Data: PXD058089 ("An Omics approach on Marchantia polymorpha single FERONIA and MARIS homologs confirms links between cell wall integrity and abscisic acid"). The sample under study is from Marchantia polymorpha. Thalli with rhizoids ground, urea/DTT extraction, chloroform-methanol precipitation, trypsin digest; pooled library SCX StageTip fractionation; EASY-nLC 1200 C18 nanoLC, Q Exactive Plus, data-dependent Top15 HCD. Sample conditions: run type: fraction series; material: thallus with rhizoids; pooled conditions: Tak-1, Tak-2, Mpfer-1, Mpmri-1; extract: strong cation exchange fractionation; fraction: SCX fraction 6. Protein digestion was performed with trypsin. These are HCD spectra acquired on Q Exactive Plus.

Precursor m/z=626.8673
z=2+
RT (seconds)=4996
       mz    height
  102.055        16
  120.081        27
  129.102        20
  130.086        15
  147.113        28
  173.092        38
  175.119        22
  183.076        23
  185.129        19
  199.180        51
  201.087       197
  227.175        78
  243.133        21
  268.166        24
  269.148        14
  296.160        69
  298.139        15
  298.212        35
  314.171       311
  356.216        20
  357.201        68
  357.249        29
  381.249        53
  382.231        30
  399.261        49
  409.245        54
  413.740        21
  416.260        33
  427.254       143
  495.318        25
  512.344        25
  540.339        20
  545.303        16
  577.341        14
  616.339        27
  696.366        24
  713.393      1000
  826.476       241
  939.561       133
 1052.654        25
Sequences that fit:
1) EALLLPAELAGR - 99%
Modifications: none
Molecular formula: C56H97N15O17
Theoretical neutral mass: 1251.7187 Da
Share of listed intensity explained: 90%
Bond coverage: 8 of 11
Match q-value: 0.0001
Protein's organism: Marchantia polymorpha
Observed mass: 1251.720 Da
Stretches of unproven order: E1-A2, L9-G11
Explained peaks:
mz,ion
102.055,a1+
173.092,a2+
175.119,y1+
183.076,b2-H2O+
185.129,AL internal
199.180,LL-CO internal
201.087,b2+
227.175,LL internal
243.133,EL internal
296.160,b3-H2O+
298.139,PAE internal
298.212,ALL internal
314.171,b3+
357.201,y7++
399.261,a4+
409.245,b4-H2O+
413.740,y8++
416.260,y4+
427.254,b4+
512.344,a5+
540.339,b5+
545.303,y5+
616.339,y6+
696.366,y7-NH3+
713.393,y7+
826.476,y8+
939.561,y9+
1052.654,y10+